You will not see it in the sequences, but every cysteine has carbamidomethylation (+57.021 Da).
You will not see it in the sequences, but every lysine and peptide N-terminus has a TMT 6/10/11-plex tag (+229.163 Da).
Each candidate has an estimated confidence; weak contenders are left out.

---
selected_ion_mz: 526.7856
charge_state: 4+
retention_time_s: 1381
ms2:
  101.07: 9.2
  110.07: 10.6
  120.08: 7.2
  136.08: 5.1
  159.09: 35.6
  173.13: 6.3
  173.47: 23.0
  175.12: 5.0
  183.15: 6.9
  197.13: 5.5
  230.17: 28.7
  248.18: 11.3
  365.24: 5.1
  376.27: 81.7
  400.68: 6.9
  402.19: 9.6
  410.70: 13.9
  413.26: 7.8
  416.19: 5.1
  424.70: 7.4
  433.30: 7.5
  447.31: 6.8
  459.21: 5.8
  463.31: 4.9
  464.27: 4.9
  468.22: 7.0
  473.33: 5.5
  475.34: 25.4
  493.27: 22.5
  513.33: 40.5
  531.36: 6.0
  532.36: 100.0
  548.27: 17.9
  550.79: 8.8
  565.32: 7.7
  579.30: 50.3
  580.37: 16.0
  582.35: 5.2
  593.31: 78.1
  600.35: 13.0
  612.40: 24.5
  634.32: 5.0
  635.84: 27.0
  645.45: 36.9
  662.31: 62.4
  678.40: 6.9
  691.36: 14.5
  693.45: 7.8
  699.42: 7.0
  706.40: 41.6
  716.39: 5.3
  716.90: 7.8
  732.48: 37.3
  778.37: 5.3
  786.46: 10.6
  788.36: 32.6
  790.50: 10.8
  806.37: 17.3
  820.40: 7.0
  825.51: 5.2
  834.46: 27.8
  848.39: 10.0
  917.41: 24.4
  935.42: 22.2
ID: FSEIQLGDCGGVVHK
Estimated confidence: 0.99
Elemental formula: C87[13C]8H152N22[15N]2O27S; Theoretical neutral mass: 2103.1189 Da; Mass error: -2.6 ppm; Share of listed intensity explained: 43%; Bonds covered: 11 of 14; Source protein: non-specific serine/threonine protein kinase (CTHT_0070000, G0SHH1); Position in protein: 157-171; Species: Chaetomium thermophilum; Residues the ladder does not order: F1-S2, G10-V12
Assigned peaks:
imm(Q) 101.07
imm(H) 110.07
imm(F) 120.08
cleaved tag 230.17
y1 376.27
y6^2 413.26
b2 464.27
y7^2 493.27
y2 513.33
y8^2 550.79
a3 565.32
y9^2 579.30
b3 593.31
y3 612.40
y10^2 635.84
a4 678.40
y11-NH3^2 691.36
b4 706.40
y6 825.51
b5 834.46
Probable second peptide in the scan: SACNWSLGVK (3+), giving y2 475.34, y3 532.36, b3 548.27, y4 645.45, b4 662.31, y5 732.48, b5 848.39, b6 935.42

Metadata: The sample was sourced from Thermochaetoides thermophila. The sample: strain: CGMCC 3.17990; material: mycelium; medium: CCM medium; time: 3 days growth; temperature: 30, 50 and 55 °C mixed in one TMT set; fraction: 5. Protease used: trypsin. Run on Q Exactive Plus, fragmented with HCD.